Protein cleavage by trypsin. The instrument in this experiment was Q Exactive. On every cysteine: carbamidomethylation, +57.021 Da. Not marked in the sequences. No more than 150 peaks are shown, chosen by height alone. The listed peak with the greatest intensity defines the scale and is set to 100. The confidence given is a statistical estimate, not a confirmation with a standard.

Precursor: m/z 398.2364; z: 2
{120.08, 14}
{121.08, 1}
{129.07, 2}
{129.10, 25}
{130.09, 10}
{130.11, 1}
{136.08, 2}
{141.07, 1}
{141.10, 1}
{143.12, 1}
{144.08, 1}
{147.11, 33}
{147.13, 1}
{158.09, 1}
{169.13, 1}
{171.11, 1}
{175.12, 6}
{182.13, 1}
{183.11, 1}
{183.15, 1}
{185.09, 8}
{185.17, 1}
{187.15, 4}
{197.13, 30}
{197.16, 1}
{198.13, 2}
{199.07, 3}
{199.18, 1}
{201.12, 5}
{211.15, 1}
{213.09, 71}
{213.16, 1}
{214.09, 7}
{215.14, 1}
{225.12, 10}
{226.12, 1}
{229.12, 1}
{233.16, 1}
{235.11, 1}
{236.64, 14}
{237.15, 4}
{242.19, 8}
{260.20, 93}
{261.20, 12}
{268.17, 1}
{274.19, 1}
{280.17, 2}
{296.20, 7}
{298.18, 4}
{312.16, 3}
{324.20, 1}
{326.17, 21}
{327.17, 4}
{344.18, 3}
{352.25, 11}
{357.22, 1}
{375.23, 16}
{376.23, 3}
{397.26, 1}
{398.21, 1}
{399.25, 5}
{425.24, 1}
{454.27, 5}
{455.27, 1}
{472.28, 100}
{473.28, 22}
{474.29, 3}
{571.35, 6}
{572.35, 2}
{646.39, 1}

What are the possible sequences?
(pyro)-QLVPDIK (confident)

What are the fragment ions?
147.11 y1
260.20 y2
375.23 y3
472.28 y4
236.64 y4++
571.35 y5
225.12 b2
324.20 b3
129.10 y1-H2O
130.09 y1-NH3
242.19 y2-H2O
357.22 y3-H2O
454.27 y4-H2O
197.13 a2
296.20 a3
185.09 int PD-CO
185.17 int LV-CO
201.12 int DI-CO
213.09 int PD
213.16 int LV
229.12 int DI
312.16 int VPD
326.17 int PDI
425.24 int LVPD
130.11 y1-H2O isotope
198.13 a2 isotope
214.09 int PD isotope
237.15 y4++ isotope
261.20 y2 isotope
327.17 int PDI isotope
376.23 y3 isotope
455.27 y4-H2O isotope
473.28 y4 isotope
474.29 y4 2nd isotope
572.35 y5 isotope